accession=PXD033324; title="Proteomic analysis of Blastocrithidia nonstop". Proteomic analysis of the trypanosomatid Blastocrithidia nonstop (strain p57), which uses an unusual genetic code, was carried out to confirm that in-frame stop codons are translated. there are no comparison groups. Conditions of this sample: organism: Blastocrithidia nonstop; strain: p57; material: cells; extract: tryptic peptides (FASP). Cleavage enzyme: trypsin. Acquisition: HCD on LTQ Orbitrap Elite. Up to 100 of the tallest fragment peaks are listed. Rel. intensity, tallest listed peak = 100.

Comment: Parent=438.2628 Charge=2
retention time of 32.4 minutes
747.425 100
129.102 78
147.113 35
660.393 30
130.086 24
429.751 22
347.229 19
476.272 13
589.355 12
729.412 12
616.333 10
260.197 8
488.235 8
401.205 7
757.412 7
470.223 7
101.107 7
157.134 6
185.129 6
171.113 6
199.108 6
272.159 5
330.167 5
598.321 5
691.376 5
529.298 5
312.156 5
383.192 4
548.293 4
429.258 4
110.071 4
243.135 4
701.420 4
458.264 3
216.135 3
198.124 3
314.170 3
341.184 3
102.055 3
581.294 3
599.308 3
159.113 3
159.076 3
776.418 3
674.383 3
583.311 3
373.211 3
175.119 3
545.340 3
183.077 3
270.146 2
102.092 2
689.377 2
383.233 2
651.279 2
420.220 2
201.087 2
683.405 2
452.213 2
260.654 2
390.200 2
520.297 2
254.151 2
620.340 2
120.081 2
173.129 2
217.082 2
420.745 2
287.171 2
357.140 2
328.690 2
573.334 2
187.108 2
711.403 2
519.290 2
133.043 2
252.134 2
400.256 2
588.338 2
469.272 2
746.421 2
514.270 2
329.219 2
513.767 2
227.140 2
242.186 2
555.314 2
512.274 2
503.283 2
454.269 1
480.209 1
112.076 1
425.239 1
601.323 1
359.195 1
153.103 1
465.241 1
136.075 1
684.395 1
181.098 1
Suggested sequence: KSALESLK
Est. probability: 0.99
Calculated monoisotopic mass: 874.5124 Da
Precursor mass error: -1.5 ppm
Bonds covered: 7 of 7
Stretches of unproven order: none
What each peak is:
a1 101.11
immonium E 102.06
y1-H2O 129.10
y1-NH3 130.09
y1 147.11
int AL-CO 157.13
int SA 159.08
int AL 185.13
b2-H2O 198.12
b2-NH3 199.11
b2 216.14
int ES 217.08
y2-H2O 242.19
int LE 243.14
int SAL-H2O 254.15
y2 260.20
b3-NH3 270.15
int SAL 272.16
b3 287.17
int LES-H2O 312.16
int ALE 314.17
y3-H2O 329.22
int LES 330.17
y3 347.23
b4-NH3 383.23
b4 400.26
int SALE 401.21
precursor-H2O^2 429.26
precursor-NH3^2 429.75
y4-H2O 458.26
y4 476.27
b5-NH3 512.27
b5 529.30
a6 588.34
y5 589.36
b6-H2O 598.32
b6-NH3 599.31
b6 616.33
y6 660.39
a7 701.42
b7-H2O 711.40
b7 729.41
y7 747.43